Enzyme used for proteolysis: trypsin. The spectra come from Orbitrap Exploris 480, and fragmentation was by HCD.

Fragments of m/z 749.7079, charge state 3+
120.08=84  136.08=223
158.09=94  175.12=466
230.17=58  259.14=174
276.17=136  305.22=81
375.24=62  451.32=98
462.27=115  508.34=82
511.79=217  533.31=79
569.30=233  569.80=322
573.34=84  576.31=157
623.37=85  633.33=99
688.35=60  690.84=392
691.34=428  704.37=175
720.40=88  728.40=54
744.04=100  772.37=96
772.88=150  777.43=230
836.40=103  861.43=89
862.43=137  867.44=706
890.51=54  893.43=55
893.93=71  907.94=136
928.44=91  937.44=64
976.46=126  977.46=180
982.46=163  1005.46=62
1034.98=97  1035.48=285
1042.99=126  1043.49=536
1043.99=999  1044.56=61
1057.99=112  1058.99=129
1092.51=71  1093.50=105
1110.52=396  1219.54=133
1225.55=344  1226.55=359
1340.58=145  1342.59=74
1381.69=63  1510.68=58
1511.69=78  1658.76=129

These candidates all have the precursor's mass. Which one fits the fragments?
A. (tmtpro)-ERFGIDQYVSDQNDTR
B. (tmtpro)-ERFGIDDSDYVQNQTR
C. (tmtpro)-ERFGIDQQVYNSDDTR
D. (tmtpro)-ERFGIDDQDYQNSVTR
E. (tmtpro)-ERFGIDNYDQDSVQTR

(tmtpro)-ERFGIDDQDYQNSVTR (D). Ion matches (b and y): 6 for A, 8 for B, 6 for C, 19 for D and 6 for E.

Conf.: 0.99
Peak labels: 120.08 is imm. F | 136.08 is imm. Y | 158.09 is y1-NH3 | 175.12 is y1 | 259.14 is y2-NH3 | 276.17 is y2 | 305.22 is tag ion | 375.24 is y3 | 462.27 is y4 | 511.79 is b6^2 | 569.30 is b7^2 | 569.80 is b7^2 13C | 573.34 is b2-NH3 | 576.31 is y5 | 633.33 is b8^2 | 690.84 is b9^2 | 691.34 is b9^2 13C | 704.37 is y6 | 720.40 is b3-NH3 | 744.04 is precursor-NH3^3 | 772.37 is b10^2 | 772.88 is b10^2 13C | 777.43 is b4-NH3 | 836.40 is b11^2 | 867.44 is y7 | 890.51 is b5-NH3 | 893.43 is b12^2 | 893.93 is b12^2 13C | 982.46 is y8 | 1092.51 is y9-H2O | 1093.50 is y9-NH3 | 1110.52 is y9 | 1225.55 is y10 | 1226.55 is y10 13C | 1340.58 is y11 | 1510.68 is y13 | 1511.69 is y13 13C